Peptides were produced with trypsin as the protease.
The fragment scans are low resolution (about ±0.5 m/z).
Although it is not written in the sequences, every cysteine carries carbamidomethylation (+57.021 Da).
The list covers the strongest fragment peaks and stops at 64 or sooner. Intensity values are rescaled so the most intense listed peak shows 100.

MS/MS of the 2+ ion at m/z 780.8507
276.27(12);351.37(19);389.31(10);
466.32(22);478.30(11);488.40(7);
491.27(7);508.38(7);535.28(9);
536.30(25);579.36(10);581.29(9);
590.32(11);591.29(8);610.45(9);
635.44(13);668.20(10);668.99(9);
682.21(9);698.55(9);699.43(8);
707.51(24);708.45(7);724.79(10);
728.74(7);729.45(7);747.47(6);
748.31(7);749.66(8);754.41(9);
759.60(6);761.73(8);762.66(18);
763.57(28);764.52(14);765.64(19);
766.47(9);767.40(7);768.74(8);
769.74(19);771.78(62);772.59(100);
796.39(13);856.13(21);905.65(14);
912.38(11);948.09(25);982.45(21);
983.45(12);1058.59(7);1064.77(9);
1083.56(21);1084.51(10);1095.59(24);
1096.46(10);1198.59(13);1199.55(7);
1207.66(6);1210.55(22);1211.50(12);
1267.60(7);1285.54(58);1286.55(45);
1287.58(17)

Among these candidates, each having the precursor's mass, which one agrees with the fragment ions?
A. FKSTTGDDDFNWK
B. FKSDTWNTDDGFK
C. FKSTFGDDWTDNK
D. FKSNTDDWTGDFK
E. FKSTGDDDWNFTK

The answer is B, FKSDTWNTDDGFK. Ion types: b and y; matched: 4 for A, 18 for B, 7 for C, 9 for D and 4 for E.

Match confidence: very strong
Assignments:
276.27 b2
351.37 y3
466.32 y4
478.30 b4
579.36 b5
581.29 y5
707.51 y12²⁺
747.47 b6-H2O
748.31 b6-NH3
771.78 precursor-H2O²⁺
796.39 y7
982.45 y8
983.45 y8 13C
1083.56 y9
1084.51 y9 13C
1095.59 b9
1096.46 b9 13C
1198.59 y10
1199.55 y10 13C
1210.55 b10
1211.50 b10 13C
1285.54 y11
1286.55 y11 13C